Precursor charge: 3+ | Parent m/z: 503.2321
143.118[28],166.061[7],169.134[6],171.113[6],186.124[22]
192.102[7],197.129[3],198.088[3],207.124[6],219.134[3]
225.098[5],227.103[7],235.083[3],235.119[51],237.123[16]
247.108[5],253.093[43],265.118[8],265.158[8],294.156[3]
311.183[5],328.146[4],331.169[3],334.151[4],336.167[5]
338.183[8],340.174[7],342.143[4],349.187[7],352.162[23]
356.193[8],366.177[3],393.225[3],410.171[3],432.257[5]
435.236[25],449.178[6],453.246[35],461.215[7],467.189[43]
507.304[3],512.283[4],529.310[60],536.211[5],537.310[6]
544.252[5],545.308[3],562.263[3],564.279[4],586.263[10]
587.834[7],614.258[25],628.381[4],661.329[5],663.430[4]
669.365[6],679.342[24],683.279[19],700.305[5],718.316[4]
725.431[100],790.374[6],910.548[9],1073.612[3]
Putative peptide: DHVDFSQPEPHTV
Chance of being right: 99%
Chemical formula: C66H94N18O23; Precursor error: +0.4 ppm; Explained intensity: 43%; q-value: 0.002; Neutral mass: 1506.674 Da; Order not shown by the fragments: D1-H2, S6-Q7, P8-E9, T12-V13
Fragment matches:
m/z 219.134: y2
m/z 225.098: a2
m/z 235.083: b2-H2O
m/z 253.093: b2
m/z 331.169: y6-H2O(2+)
m/z 334.151: b3-H2O
m/z 336.167: int PHT
m/z 338.183: y3-H2O
m/z 340.174: y6(2+)
m/z 342.143: b6-H2O(2+)
m/z 352.162: b3
m/z 356.193: y3
m/z 435.236: y4-H2O
m/z 449.178: b4-H2O
m/z 453.246: y4
m/z 461.215: int PEPH
m/z 467.189: b4
m/z 562.263: int PEPHT
m/z 564.279: y5-H2O
m/z 586.263: a5
m/z 614.258: b5
m/z 661.329: y6-H2O
m/z 679.342: y6
m/z 683.279: b6-H2O
m/z 790.374: y7-NH3

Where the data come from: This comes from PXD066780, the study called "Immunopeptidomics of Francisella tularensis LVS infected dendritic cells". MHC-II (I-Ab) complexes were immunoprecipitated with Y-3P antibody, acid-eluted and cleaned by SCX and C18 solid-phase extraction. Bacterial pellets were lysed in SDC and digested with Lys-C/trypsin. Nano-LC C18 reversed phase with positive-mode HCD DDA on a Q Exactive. No enzymatic digestion preceded the measurement of these peptides. MS used: Q Exactive.